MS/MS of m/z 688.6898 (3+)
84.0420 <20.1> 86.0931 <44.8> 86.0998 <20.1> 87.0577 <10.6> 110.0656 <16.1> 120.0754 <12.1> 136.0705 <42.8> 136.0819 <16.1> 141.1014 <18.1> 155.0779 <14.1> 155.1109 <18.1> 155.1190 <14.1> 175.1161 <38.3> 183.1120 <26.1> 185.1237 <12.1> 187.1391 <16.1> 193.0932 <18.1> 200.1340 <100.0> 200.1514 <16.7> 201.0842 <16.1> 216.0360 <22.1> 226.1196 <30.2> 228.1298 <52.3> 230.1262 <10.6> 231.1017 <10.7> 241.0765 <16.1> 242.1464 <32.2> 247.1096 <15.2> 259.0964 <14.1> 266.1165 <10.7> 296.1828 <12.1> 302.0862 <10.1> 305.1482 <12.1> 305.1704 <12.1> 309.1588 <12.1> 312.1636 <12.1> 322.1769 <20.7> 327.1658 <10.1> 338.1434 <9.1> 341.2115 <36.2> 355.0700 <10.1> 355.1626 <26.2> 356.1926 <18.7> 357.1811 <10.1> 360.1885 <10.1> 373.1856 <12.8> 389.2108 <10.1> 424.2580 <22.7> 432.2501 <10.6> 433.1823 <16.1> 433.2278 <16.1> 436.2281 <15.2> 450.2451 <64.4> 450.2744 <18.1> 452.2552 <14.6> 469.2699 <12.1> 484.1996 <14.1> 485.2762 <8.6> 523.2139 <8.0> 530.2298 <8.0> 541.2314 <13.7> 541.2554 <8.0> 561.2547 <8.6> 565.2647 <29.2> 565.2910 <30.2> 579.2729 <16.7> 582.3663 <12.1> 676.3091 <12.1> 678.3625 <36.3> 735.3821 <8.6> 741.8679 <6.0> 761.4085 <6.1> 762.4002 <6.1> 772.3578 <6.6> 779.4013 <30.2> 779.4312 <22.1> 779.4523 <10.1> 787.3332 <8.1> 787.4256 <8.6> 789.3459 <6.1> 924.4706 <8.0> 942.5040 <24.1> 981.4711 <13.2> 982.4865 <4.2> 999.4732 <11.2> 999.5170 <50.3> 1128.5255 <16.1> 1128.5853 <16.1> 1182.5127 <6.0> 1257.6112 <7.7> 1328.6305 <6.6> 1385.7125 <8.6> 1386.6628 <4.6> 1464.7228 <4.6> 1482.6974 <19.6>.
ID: NIIAGLPGAEEGYTLDQFR
ID confidence: 99%
Modifications: none | Error: +7.4 ppm | Backbone bonds with an ion: 12 of 18 | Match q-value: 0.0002 | Observed mass: 2063.048 Da | Order not fixed by the main ion series: N1-I2, A4-G5, P7-G8, A9-E10, G12-Y13, Q17-F18
Fragment matches: 86.0931 [immonium L/I]; 175.1161 [y1]; 226.1196 [internal PGA]; 228.1298 [b2]; 242.1464 [internal IAG]; 341.2115 [b3]; 433.2278 [y3-17]; 450.2451 [y3]; 452.2552 [b5-17]; 469.2699 [b5]; 484.1996 [internal PGAEE]; 565.2647 [y4]; 582.3663 [b6]; 678.3625 [y5]; 761.4085 [y6-18]; 779.4013 [y6]; 924.4706 [y7-18]; 981.4711 [y8-18]; 999.4732 [y8]; 1128.5255 [y9]; 1328.6305 [y11]; 1386.6628 [b14]; 1482.6974 [y13]

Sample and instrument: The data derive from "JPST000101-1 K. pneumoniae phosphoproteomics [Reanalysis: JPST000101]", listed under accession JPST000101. The biological source of the sample is Klebsiella pneumoniae. The sample: extract: phosphopeptide enrichment. The protein sample was treated with trypsin for digestion. Data acquired on TripleTOF 5600.